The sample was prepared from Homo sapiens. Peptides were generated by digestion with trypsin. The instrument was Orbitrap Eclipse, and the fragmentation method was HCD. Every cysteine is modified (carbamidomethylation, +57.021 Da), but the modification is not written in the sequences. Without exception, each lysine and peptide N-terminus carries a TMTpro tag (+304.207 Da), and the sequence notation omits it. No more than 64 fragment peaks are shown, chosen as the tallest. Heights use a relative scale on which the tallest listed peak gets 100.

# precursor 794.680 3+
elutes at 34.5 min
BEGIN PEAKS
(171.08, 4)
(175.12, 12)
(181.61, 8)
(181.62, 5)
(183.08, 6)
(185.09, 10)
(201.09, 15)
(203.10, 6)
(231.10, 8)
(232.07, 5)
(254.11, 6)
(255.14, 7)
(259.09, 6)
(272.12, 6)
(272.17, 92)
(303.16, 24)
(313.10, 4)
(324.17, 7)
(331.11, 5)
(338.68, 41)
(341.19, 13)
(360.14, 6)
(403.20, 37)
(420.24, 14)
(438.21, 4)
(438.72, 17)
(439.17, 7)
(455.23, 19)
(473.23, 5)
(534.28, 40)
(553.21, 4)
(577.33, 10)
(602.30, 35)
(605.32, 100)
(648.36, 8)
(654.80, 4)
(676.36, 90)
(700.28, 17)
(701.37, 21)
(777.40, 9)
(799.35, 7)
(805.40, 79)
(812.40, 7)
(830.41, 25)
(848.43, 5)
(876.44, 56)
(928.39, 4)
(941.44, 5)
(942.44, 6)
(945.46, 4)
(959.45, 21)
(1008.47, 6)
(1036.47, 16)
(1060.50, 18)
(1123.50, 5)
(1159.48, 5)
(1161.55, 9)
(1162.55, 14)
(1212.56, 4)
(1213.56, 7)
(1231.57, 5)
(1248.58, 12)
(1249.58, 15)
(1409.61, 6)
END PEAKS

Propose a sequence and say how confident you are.
DNAAEACSTTEEVFNS[+79.9663]PR
Confidence: confident, 99%

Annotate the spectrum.
175.12 y(1); 272.17 y(2); 439.17 y(3); 553.21 y(4); 700.28 y(5); 799.35 y(6); 928.39 y(7); 420.24 b(1); 534.28 b(2); 605.32 b(3); 676.36 b(4); 805.40 b(5); 876.44 b(6); 1036.47 b(7); 1123.50 b(8); 255.14 y(2)-NH3; 341.19 y(3)-H3PO4; 455.23 y(4)-H3PO4; 602.30 y(5)-H3PO4; 701.37 y(6)-H3PO4; 830.41 y(7)-H3PO4; 959.45 y(8)-H3PO4; 1060.50 y(9)-H3PO4; 1161.55 y(10)-H3PO4; 1248.58 y(11)-H3PO4; 577.33 a(3); 648.36 a(4); 777.40 a(5); 1008.47 a(7); 183.08 internal AE-H2O; 185.09 internal TT-H2O; 201.09 internal AE; 203.10 internal TT; 231.10 internal TE; 232.07 internal AC; 254.11 internal AAE-H2O; 259.09 internal EE; 272.12 internal AAE; 360.14 internal TEE; 1249.58 y(11)-H3PO4 13C

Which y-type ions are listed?
y1, y2, y3, y4, y5, y6 and y7.